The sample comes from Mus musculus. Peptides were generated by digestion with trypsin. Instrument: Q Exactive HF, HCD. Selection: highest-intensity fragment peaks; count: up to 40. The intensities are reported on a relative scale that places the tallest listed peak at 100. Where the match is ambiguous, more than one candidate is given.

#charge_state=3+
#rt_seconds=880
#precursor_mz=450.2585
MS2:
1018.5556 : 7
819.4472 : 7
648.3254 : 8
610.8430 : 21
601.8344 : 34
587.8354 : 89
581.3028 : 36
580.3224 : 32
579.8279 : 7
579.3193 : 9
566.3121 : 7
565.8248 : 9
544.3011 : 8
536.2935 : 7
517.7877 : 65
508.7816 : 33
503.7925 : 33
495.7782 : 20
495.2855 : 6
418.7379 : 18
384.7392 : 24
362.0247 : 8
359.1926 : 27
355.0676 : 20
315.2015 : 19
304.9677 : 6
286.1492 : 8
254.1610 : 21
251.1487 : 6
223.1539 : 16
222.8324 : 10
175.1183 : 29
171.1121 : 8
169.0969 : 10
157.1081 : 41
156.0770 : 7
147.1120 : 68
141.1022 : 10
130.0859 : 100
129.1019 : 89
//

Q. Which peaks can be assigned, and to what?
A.
147.11: y1 +K
315.20: y3 +PA
384.74: y7^2+
254.16: b2 +RP
581.30: b5 +PTE
418.74: b7^2+ +VR
517.79: b9^2+ +PT
566.31: b10^2+ +P
601.83: b11^2+ +A
129.10: y1-H2O
130.09: y1-NH3
495.29: y5-H2O
587.84: y11-H2O^2+
819.45: b7-NH3
508.78: b9-H2O^2+
141.10: internal PA-CO
169.10: internal PA

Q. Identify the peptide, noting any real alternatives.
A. RPPTEVRPTPAK
Confidence: confident

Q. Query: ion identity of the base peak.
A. At m/z 130.0859: y1-NH3, corresponding to the last residue (K), charge 1+ after loss of ammonia.

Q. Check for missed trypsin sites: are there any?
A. Count: 0.

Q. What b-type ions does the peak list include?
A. b2, b5, b7, b9, b10 and b11.